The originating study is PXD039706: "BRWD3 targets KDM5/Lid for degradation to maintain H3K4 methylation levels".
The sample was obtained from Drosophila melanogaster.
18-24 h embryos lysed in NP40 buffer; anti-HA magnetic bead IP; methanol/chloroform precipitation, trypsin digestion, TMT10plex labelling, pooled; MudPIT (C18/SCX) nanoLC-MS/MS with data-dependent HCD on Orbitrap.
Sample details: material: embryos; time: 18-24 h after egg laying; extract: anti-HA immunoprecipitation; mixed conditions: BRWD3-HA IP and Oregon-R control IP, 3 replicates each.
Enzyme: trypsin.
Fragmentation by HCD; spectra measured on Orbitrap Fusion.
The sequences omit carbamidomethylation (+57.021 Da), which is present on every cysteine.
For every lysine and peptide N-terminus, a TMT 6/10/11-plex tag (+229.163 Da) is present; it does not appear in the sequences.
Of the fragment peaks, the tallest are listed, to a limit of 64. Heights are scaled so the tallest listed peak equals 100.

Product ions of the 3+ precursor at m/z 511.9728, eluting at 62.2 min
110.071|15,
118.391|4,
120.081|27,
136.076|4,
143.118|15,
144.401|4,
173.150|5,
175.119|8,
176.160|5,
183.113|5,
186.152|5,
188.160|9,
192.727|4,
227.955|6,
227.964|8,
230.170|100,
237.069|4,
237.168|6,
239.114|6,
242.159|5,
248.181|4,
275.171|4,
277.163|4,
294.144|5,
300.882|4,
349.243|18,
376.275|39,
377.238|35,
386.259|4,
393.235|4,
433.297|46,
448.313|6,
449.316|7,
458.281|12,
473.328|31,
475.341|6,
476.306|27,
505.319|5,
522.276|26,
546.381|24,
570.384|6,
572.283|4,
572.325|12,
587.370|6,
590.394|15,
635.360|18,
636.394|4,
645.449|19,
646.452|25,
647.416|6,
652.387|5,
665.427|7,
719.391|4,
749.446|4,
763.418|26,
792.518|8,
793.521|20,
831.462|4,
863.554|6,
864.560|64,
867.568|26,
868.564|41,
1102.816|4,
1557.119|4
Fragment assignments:
376.275,y1
473.328,y2
237.168,y2++
587.370,y3
393.235,b1
522.276,b2
635.360,b3
763.418,b4
136.076,imm Y
230.170,whole tag
Best hit: YELQLANPK
Match probability: 99%
PTMs: only the fixed ones
Elemental formula: C65[13C]8H118N14[15N]2O19
Calculated mass: 1532.8968 Da
Intensity explained: 29%
Backbone bonds with an ion: 7 of 8
Protein: Pre-mRNA-processing-splicing factor 8 (Prp8, A1Z8U0)
Species: Drosophila melanogaster
Observed mass: 1532.897 Da
Order not shown by the fragments: L5-A6